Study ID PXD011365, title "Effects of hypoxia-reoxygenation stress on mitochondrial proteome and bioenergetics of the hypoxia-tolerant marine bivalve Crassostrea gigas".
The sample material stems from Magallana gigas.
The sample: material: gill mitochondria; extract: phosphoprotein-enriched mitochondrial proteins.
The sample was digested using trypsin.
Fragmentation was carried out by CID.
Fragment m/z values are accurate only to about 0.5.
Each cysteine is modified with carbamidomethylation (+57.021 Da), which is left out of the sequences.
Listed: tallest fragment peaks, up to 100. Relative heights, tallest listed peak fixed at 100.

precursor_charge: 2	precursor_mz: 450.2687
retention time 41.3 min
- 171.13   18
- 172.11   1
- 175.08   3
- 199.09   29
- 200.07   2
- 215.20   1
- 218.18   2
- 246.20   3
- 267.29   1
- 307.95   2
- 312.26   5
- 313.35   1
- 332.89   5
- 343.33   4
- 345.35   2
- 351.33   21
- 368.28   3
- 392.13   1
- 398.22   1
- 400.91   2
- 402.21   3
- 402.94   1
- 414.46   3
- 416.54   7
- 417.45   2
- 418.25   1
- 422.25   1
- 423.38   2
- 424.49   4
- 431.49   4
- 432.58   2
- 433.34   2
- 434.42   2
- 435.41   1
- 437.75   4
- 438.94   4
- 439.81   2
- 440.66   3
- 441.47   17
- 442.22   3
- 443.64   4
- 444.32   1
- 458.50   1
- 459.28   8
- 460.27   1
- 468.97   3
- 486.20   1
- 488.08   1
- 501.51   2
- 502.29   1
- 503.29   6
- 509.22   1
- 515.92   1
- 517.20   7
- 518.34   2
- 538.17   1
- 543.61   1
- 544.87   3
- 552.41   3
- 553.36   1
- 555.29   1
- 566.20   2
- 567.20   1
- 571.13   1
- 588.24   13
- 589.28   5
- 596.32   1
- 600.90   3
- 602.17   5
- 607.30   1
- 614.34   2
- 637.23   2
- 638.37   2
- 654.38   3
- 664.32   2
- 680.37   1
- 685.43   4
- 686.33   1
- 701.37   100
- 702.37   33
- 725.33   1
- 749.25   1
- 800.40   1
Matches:
- VVLENVAR	0.99
Mods: none
Precursor error: -0.9 ppm
Matched intensity: 63%
Order taken from the database: none
Ion assignments: y1 (175.08); y2 (246.20); y3 (345.35); y4 (459.28); y5 (588.24); y6 (701.37); y6(2+) (351.33); b2 (199.09); b3 (312.26); b6 (654.38); a2 (171.13); prec-18(2+) (441.47); y4 13C (460.27); y5 13C (589.28); y6 13C (702.37)